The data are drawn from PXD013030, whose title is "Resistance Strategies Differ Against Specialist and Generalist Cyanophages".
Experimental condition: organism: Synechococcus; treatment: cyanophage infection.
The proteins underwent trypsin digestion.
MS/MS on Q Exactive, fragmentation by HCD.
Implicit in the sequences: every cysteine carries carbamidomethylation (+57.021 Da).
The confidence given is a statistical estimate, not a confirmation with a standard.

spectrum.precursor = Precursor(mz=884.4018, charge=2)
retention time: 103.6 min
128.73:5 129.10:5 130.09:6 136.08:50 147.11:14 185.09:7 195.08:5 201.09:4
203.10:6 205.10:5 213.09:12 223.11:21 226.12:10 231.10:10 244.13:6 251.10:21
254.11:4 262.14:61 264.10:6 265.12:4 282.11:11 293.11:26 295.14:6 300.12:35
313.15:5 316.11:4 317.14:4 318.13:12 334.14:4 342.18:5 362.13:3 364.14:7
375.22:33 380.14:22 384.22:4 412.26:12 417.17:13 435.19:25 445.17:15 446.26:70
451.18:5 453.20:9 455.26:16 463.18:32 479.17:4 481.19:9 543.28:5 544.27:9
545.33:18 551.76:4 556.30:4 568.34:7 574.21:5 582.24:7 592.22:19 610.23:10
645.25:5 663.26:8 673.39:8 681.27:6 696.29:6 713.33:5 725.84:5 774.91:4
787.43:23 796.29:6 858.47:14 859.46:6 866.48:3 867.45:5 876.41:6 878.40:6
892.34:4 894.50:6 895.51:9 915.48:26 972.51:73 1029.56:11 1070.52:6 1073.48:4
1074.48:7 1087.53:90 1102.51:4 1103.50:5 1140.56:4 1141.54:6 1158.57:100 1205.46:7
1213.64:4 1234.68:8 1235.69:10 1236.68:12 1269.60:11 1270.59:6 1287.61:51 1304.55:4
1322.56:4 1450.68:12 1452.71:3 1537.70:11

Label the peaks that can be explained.
147.11 = y1; 262.14 = y2; 375.22 = y3; 446.26 = y4; 545.33 = y5; 673.39 = y6; 787.43 = y7; 915.48 = y9; 972.51 = y10; 1087.53 = y11; 544.27 = y11^2; 1158.57 = y12; 1287.61 = y13; 1450.68 = y14; 725.84 = y14^2; 1537.70 = y15; 231.10 = b2; 318.13 = b3; 481.19 = b4; 610.23 = b5; 681.27 = b6; 796.29 = b7; 129.10 = y1-18; 130.09 = y1-17; 244.13 = y2-18; 1070.52 = y11-17; 1140.56 = y12-18; 1141.54 = y12-17; 1269.60 = y13-18; 1270.59 = y13-17; 213.09 = b2-18; 300.12 = b3-18; 463.18 = b4-18; 592.22 = b5-18; 663.26 = b6-18; 1205.46 = b12-18; 203.10 = a2; 453.20 = a4; 582.24 = a5; 201.09 = internal EA; 223.11 = internal SY-28; 251.10 = internal SY; 265.12 = internal YE-28; 293.11 = internal YE; 316.11 = internal EAD; 342.18 = internal NQV; 362.13 = internal SYE-18; 380.14 = internal SYE; 412.26 = internal QVAI; 451.18 = internal SYEA; 479.17 = internal YEAD; 136.08 = Y immonium

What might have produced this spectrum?
ETSYEADGGANQVAIDK - near certain, 99%

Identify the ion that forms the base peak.
Ion y12 is the peak at m/z 1158.57: the last 12 residues (ADGGANQVAIDK), charge 1+.

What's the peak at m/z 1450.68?
m/z 1450.68 corresponds to y14, i.e. the last 14 residues (YEADGGANQVAIDK), charge 1+.